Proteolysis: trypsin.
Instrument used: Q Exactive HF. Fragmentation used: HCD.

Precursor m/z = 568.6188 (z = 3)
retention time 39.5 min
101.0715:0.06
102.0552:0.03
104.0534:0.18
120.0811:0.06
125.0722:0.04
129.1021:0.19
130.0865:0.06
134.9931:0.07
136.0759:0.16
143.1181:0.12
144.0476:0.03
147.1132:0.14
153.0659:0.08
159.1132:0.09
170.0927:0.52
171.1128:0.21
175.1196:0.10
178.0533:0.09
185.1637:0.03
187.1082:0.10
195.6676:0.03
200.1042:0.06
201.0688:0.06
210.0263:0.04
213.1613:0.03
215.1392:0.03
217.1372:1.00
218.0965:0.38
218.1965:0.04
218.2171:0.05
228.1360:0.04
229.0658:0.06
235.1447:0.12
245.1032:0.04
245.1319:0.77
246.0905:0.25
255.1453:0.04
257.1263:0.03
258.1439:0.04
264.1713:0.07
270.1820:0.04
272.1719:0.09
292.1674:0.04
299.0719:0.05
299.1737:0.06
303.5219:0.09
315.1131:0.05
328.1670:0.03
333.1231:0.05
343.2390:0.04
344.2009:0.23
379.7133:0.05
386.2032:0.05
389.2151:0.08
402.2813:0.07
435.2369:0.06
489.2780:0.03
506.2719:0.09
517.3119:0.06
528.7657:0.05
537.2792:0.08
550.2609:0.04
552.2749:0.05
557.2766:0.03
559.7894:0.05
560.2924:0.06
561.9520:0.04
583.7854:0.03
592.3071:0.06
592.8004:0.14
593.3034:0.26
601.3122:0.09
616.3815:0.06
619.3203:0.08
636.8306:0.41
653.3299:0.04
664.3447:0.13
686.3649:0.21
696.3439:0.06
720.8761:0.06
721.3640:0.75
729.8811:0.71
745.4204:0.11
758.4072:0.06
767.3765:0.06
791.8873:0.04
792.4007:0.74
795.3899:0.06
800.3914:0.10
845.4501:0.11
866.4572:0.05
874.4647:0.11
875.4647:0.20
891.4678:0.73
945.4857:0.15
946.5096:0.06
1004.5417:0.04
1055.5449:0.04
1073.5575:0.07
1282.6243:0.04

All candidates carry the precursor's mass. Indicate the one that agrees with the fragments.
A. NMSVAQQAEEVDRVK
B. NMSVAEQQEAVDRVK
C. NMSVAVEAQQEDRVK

A fits best. Matched b and y ions: 14 for A, 11 for B and 10 for C.

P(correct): 99%
Assignments: [(101.0715, "immonium Q"), (102.0552, "immonium E"), (104.0534, "immonium M"), (129.1021, "y1-H2O+"), (130.0865, "y1-NH3+"), (147.1132, "y1+"), (218.0965, "a2+"), (229.0658, "b2-NH3+"), (246.0905, "b2+"), (258.1439, "SVA internal"), (299.1737, "VAQ internal"), (315.1131, "b3-H2O+"), (333.1231, "b3+"), (386.2032, "SVAQ internal"), (402.2813, "y3+"), (517.3119, "y4+"), (528.7657, "y9-NH3++"), (537.2792, "y9++"), (592.3071, "y10-H2O++"), (592.8004, "y10-NH3++"), (601.3122, "y10++"), (616.3815, "y5+"), (636.8306, "y11++"), (686.3649, "y12++"), (720.8761, "y13-H2O++"), (721.3640, "y13-NH3++"), (729.8811, "y13++"), (745.4204, "y6+"), (874.4647, "y7+"), (1055.5449, "y9-H2O+"), (1073.5575, "y9+")]